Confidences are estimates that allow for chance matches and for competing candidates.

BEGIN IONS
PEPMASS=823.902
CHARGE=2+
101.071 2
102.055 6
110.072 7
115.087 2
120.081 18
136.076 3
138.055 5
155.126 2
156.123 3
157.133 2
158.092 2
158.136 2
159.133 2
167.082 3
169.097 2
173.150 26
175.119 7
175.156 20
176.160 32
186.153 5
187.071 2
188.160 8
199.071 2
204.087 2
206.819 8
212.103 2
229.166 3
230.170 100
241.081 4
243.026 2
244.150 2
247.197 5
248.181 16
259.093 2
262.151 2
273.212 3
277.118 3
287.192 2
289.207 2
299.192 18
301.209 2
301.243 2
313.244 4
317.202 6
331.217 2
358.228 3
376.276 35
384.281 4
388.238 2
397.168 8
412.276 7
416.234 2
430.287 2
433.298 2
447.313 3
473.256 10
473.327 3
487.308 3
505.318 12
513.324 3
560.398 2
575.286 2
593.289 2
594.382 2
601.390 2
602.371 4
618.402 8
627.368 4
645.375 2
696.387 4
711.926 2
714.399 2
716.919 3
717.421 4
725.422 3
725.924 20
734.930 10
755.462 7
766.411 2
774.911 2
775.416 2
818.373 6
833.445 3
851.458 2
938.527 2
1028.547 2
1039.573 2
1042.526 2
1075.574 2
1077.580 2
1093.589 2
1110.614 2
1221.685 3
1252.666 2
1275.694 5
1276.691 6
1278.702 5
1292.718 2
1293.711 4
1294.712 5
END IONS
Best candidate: (tmt)-S(ph)LTNS(ph)HLEK(tmt)
Confidence: fairly confident, 95%
PTMs: a TMT 6/10/11-plex tag on the N-terminus, phosphorylation on S1, phosphorylation on S5 and a TMT 6/10/11-plex tag on K9
Elemental formula: C59[13C]8H115N15[15N]2O26P2
Theoretical neutral mass: 1645.7883 Da
Bonds covered: 5 of 8
Protein: Sodium-coupled neutral amino acid symporter 1 (SLC38A1, Q9H2H9)
Residues: 52-60
Species: Homo sapiens
Peaks accounted for:
102.06  immonium E
110.07  immonium H
230.17  tag ion
376.28  y1
397.17  b1
412.28  b2-H3PO4
487.31  y2-H2O
505.32  y2
513.32  b3-H3PO4
593.29  b3-H2O
618.40  y3
627.37  b4-H3PO4
755.46  y4
774.91  precursor-H3PO4^2+
775.42  precursor-H3PO4^2+ M+1
938.53  y6-H3PO4
1039.57  y7-H3PO4

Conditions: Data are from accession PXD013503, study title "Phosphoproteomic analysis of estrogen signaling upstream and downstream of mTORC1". Species: Homo sapiens. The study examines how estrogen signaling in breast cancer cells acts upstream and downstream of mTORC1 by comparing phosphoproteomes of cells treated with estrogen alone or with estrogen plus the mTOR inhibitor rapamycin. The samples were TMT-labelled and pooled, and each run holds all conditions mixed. Recorded for this sample: strain: MCF-7; material: cells; mixed conditions: estrogen; estrogen plus rapamycin. MS/MS acquired on Q Exactive.